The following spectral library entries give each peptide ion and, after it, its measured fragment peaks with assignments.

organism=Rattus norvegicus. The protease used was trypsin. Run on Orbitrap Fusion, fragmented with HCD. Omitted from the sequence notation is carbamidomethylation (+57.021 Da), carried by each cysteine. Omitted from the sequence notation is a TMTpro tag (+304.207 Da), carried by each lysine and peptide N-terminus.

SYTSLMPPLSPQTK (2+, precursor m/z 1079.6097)
136.076 : 4% <immonium Y>
138.055 : 5%
211.144 : 4% <int. PL>
226.119 : 4% <int. PQ>
230.170 : 19%
232.177 : 5%
233.180 : 6%
298.176 : 4% <int. PLS>
301.569 : 11%
305.214 : 19% <intact tag>
308.197 : 5% <int. PPL>
364.251 : 9% <a(1)>
374.236 : 5%
377.218 : 7%
388.288 : 6%
392.246 : 36% <b(1)>
395.229 : 22% <int. PPLS>
420.241 : 4%
434.256 : 7%
451.320 : 48% <y(1)>
507.272 : 5%
509.306 : 4%
527.315 : 10% <a(2)>
537.299 : 8% <b(2)-H2O>
548.371 : 5%
552.368 : 36% <y(2)>
555.309 : 26% <b(2)>
576.702 : 4%
586.355 : 5% <y(8)²⁺>
612.332 : 4%
620.338 : 4% <int. PPLSPQ>
628.362 : 6% <a(3)>
638.347 : 7% <b(3)-H2O>
656.358 : 34% <b(3)>
680.426 : 5% <y(3)>
681.352 : 5%
699.362 : 4%
703.376 : 6%
707.367 : 6%
715.394 : 11% <a(4)>
721.388 : 5%
722.131 : 5%
725.380 : 49% <b(4)-H2O>
742.441 : 4%
743.353 : 5%
743.389 : 85% <b(4)>
759.467 : 6% <y(4)-H2O>
777.479 : 100% <y(4)>
810.467 : 10%
828.478 : 30% <a(5)>
838.463 : 42% <b(5)-H2O>
856.474 : 81% <b(5)>
864.511 : 25% <y(5)>
867.490 : 7%
942.539 : 4%
959.518 : 11% <a(6)>
969.501 : 4% <b(6)-H2O>
977.596 : 4% <y(6)>
987.513 : 46% <b(6)>
1016.581 : 6%
1074.645 : 12% <y(7)>
1153.690 : 4% <y(8)-H2O>
1171.700 : 46% <y(8)>
1302.737 : 5% <y(9)>
Probability: 99%

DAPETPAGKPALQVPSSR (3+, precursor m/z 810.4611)
120.081 : 10%
141.102 : 5% <int. AP-CO>
158.092 : 4% <y(1)-NH3>
169.097 : 7% <int. AP>
175.119 : 16% <y(1)>
175.156 : 6%
212.726 : 16%
227.102 : 8% <int. PE>
230.170 : 43%
233.180 : 8%
261.123 : 10%
282.181 : 5% <int. PAL>
305.214 : 31% <intact tag>
323.225 : 5%
328.150 : 7% <int. PET>
348.257 : 6%
386.204 : 5%
388.288 : 23%
410.239 : 10% <int. PALQ>
420.241 : 100% <b(1)>
428.225 : 4% <y(4)-H2O>
429.209 : 15% <y(4)-NH3>
446.236 : 62% <y(4)>
451.320 : 82%
463.283 : 10% <a(2)>
491.278 : 48% <b(2)>
506.298 : 5%
509.308 : 8% <int. PALQV>
545.304 : 14% <y(5)>
550.388 : 19%
581.341 : 5%
658.421 : 11% <int. PAGK>
673.363 : 9% <y(6)>
689.378 : 5% <a(4)>
697.457 : 24%
717.374 : 24% <b(4)>
721.326 : 4%
738.421 : 9% <b(9)²⁺>
774.395 : 5%
786.446 : 9% <y(7)>
790.426 : 5% <a(5)>
792.495 : 5%
800.412 : 9% <b(5)-H2O>
806.479 : 12% <y(13)²⁺>
818.421 : 18% <b(5)>
901.418 : 6%
954.536 : 79% <y(9)>
970.049 : 4% <y(16)²⁺>
1005.566 : 5% <y(17)²⁺>
1060.560 : 6%
1137.125 : 9%
1319.712 : 4%
1443.860 : 8% <y(11)>
1454.824 : 7%
1455.825 : 14%
1514.899 : 5% <y(12)>
1556.873 : 4%
1611.949 : 17% <y(13)>
1780.970 : 5%
1781.972 : 7%
1853.005 : 7%
1854.004 : 13%
2113.106 : 6%
2117.115 : 10%
Probability: 99%

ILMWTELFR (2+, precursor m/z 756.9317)
120.081 : 34% <immonium F>
136.076 : 13%
157.108 : 5% <y(1)-H2O>
158.092 : 22% <y(1)-NH3>
159.092 : 20% <immonium W>
175.119 : 79% <y(1)>
190.097 : 14%
230.170 : 23%
231.098 : 9%
233.165 : 7%
243.145 : 9%
248.194 : 8%
271.177 : 7%
288.135 : 5%
288.203 : 9%
304.231 : 6%
305.161 : 16% <y(2)-NH3>
305.214 : 35% <intact tag>
317.634 : 10%
322.187 : 9% <y(2)>
344.182 : 7% <int. TEL>
387.271 : 7%
390.303 : 35% <a(1)>
399.166 : 9% <int. WTE-H2O>
417.177 : 7% <int. WTE>
418.245 : 8% <y(3)-NH3>
418.298 : 47% <b(1)>
424.208 : 9%
424.288 : 26%
435.271 : 43% <y(3)>
451.321 : 7%
452.283 : 38%
456.293 : 8%
469.309 : 11%
474.303 : 7%
531.382 : 40% <b(2)>
552.347 : 7%
564.314 : 7% <y(4)>
580.341 : 33%
643.293 : 6%
662.423 : 39% <b(3)>
665.361 : 7% <y(5)>
665.429 : 7%
686.455 : 9%
693.425 : 7%
723.236 : 6%
797.487 : 16%
802.482 : 7%
820.509 : 6% <a(4)>
848.503 : 7% <b(4)>
851.443 : 11% <y(6)>
931.544 : 6% <b(5)-H2O>
982.482 : 12% <y(7)>
1078.599 : 6% <b(6)>
1095.565 : 19% <y(8)>
1117.633 : 6%
1283.695 : 9%
1312.715 : 6%
1337.707 : 17%
1338.707 : 21%
1354.730 : 67%
1355.732 : 81%
1356.732 : 100%
1384.735 : 6%
Probability: 99%

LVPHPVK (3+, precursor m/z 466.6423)
120.081 : 4%
136.076 : 1%
147.113 : 1%
158.092 : 1%
159.092 : 2%
162.103 : 2%
166.061 : 5%
169.133 : 22% <int. VP-CO>
173.092 : 8%
175.119 : 4%
175.156 : 1%
191.129 : 2%
197.129 : 4% <int. VP>
207.124 : 13% <int. PH-CO>
215.139 : 1%
222.157 : 2%
230.170 : 13%
232.177 : 3%
235.119 : 13% <int. PH>
248.194 : 3%
277.171 : 2%
293.186 : 1%
293.194 : 2%
294.197 : 4%
295.195 : 2%
305.214 : 16% <intact tag>
316.177 : 2%
322.241 : 2%
323.224 : 3%
324.223 : 2% <y(3)²⁺>
331.246 : 1%
334.187 : 1% <int. VPH>
343.234 : 1%
362.245 : 3%
376.241 : 1% <b(4)²⁺>
388.288 : 3%
390.303 : 17% <a(1)>
404.283 : 1%
417.294 : 4%
418.298 : 71% <b(1)>
442.273 : 2%
450.317 : 2%
451.320 : 58% <y(1)>
470.247 : 1%
470.747 : 1%
473.291 : 1%
489.315 : 3%
489.372 : 8% <a(2)>
491.315 : 3%
497.272 : 1%
516.365 : 4%
517.367 : 100% <b(2)>
549.386 : 1%
550.388 : 21% <y(2)>
560.372 : 2%
570.430 : 1%
614.419 : 2% <b(3)>
647.441 : 26% <y(3)>
723.482 : 1% <a(4)>
751.478 : 4% <b(4)>
766.488 : 1% <y(4)-H2O>
775.468 : 1%
881.551 : 1% <y(5)>
Probability: 95%